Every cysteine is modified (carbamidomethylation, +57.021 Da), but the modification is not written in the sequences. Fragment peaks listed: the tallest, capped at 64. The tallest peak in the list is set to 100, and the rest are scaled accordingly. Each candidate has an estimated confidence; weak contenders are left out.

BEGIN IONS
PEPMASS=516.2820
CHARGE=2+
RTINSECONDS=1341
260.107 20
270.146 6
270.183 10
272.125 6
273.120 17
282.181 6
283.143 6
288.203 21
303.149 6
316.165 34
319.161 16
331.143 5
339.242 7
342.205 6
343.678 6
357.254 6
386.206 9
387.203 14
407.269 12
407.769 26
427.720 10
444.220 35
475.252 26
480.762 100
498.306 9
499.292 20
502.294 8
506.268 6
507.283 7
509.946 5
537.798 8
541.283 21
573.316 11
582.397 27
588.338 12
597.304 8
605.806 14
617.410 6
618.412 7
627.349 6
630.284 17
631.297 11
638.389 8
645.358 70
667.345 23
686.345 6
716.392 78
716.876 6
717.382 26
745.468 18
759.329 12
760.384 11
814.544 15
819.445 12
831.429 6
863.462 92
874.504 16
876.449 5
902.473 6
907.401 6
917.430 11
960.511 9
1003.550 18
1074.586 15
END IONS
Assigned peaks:
319.161,y(3) +DGK
475.252,y(5) +GV
588.338,y(6) +L
645.358,y(7) +G
716.392,y(8) +A
863.462,y(9) +F
960.511,y(10) +P
480.762,y(10)++
316.165,b(3) +APF
387.203,b(4) +A
444.220,b(5) +G
627.349,y(7)-H2O
507.283,precursor-H2O++
272.125,internal GVD
Best match: APFAGLGVDGK
Match confidence: almost certain, 99%
Modifications: none
Elemental formula: C47H74N12O14
Precursor mass error: +4.6 ppm
Intensity explained: 47%
Source protein: DAGKc domain-containing protein (MXAN_3191, Q1D7I1)
Location: 164-174
Protein's organism: Myxococcus xanthus
Likely co-fragmented peptide: IVGMAAEEYPKLPK (3+), giving b(3) 270.183, y(5) 582.397, y(7) 874.504, y(8) 1003.550, y(9) 1074.586

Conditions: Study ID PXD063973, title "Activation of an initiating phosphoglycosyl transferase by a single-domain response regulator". The material is from Myxococcus xanthus DK 1622. Sample conditions: strain: DK1622 background; material: cells. enzyme=trypsin. Precursors were fragmented using HCD; instrument: Orbitrap Exploris 480.